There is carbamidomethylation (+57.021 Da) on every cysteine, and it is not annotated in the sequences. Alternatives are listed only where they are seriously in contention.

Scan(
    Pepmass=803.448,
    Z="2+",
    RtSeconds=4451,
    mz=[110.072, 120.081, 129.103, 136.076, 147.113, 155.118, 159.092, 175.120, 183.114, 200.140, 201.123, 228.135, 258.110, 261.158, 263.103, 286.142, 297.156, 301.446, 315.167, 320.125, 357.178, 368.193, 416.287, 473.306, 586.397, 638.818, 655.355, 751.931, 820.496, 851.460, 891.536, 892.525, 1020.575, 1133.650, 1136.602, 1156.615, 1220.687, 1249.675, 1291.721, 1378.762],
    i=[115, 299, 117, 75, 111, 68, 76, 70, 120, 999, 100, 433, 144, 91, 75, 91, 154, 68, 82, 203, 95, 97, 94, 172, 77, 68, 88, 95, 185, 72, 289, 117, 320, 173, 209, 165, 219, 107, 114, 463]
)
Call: NISASLEASFIGGLVK
Certainty: 0.99
Matched intensity: 70%
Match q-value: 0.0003
Order not fixed by the main ion series: N1-I2, S9-F10, G13-V15
Ion assignments:
120.08  imm F
129.10  y1-H2O
147.11  y1
183.11  internal IS-H2O
200.14  a2
201.12  internal IS
228.14  b2
261.16  internal FI
297.16  b3-H2O
315.17  b3
368.19  b4-H2O
416.29  y4
473.31  y5
586.40  y6
820.50  y8
891.54  y9
1020.58  y10
1133.65  y11
1220.69  y12
1291.72  y13
1378.76  y14

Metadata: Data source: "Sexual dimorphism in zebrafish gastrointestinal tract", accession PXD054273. The sample originates from Danio rerio. GI tract homogenized in 1% SDS with sonication; proteins run ~2 cm into 12% SDS-PAGE, in-gel reduction, alkylation and trypsin digestion; peptides extracted with formic acid/acetonitrile; label-free LC-MS/MS on Q Exactive HF. The sample: material: gastrointestinal tract. The proteins were cleaved with trypsin. Instrument: Q Exactive HF, HCD.